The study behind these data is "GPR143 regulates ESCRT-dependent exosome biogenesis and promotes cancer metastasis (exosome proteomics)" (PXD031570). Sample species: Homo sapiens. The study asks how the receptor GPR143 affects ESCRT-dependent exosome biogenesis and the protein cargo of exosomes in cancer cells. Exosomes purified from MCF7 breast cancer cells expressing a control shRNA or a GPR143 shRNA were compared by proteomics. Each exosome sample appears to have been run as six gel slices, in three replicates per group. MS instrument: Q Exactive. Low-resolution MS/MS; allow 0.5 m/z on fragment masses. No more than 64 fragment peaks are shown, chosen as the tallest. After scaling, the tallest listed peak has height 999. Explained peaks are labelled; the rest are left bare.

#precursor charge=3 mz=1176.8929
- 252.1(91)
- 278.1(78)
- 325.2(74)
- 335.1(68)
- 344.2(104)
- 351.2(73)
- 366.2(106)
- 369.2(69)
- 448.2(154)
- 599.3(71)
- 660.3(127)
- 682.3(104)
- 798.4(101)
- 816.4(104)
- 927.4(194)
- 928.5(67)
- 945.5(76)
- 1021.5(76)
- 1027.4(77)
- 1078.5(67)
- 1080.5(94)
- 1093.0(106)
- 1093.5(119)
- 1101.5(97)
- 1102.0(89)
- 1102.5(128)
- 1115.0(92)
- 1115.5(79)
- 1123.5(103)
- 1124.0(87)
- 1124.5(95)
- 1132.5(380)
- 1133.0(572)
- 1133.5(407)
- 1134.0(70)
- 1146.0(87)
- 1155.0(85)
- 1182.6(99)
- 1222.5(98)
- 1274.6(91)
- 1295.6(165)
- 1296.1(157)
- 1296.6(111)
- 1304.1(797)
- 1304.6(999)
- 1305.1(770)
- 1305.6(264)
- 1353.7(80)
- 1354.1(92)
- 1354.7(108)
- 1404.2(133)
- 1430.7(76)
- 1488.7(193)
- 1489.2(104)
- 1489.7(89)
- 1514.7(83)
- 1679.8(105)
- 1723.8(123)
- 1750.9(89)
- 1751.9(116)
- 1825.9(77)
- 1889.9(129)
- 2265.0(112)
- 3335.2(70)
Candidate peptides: no reliable match
Neutral mass: 3527.657 Da